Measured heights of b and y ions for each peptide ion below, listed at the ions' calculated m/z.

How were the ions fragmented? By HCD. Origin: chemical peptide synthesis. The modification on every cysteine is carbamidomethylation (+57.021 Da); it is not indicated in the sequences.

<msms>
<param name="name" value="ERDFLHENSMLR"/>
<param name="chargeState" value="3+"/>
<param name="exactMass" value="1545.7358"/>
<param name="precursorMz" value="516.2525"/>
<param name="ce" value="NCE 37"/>
<MZ>175.1190 286.1510 288.2030 399.6983 401.1779 419.2435 443.7136 464.2196 506.2755 521.2410 548.2463 564.7571 620.3185 661.3304 749.3610 798.3893 886.4200</MZ>
<abundance>81 8 21 19 23 10 19 13 27 10 50 6 62 100 63 8 17</abundance>
<assignment>"y1" "b2" "y2" "b6²⁺" "b3" "y3" "y7²⁺" "b7²⁺" "y4" "b8²⁺" "b4" "b9²⁺" "y5" "b5" "y6" "b6" "y7"</assignment>
</msms>

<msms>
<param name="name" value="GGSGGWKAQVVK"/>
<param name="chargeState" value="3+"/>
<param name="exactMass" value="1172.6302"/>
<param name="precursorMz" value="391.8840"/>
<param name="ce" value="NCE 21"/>
<MZ>115.0502 147.1128 202.0822 246.1812 272.6763 336.7238 345.2496 429.7634 458.2742 473.3082 486.7849 530.3009 544.3453 558.8116 672.4403</MZ>
<abundance>13 8 8 4 2 4 5 15 45 4 100 90 11 11 5</abundance>
<assignment>"b2" "y1" "b3" "y2" "y5²⁺" "y6²⁺" "y3" "y7²⁺" "y8²⁺" "y4" "y9²⁺" "y10²⁺" "y5" "y11²⁺" "y6"</assignment>
</msms>

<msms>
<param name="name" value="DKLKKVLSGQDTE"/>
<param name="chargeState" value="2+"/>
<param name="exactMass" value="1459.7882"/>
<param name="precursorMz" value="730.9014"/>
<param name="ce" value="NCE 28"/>
<MZ>148.0604 244.1292 249.1081 357.2133 364.1351 485.3082 492.1936 549.2151 549.3375 606.8510 613.4032 636.2471 657.3748 673.3879 712.4716 749.3312 825.5557 848.3996 912.5877 969.6091 976.4946 1097.6677 1104.5895 1212.6947 1217.6736</MZ>
<abundance>13 30 33 25 9 15 4 8 33 100 14 26 69 40 31 18 44 8 18 9 22 16 19 12 16</abundance>
<assignment>"y1" "b2" "y2" "b3" "y3" "b4" "y4" "y5" "b10²⁺" "b11²⁺" "b5" "y6" "b12²⁺" "y12²⁺" "b6" "y7" "b7" "y8" "b8" "b9" "y9" "b10" "y10" "b11" "y11"</assignment>
</msms>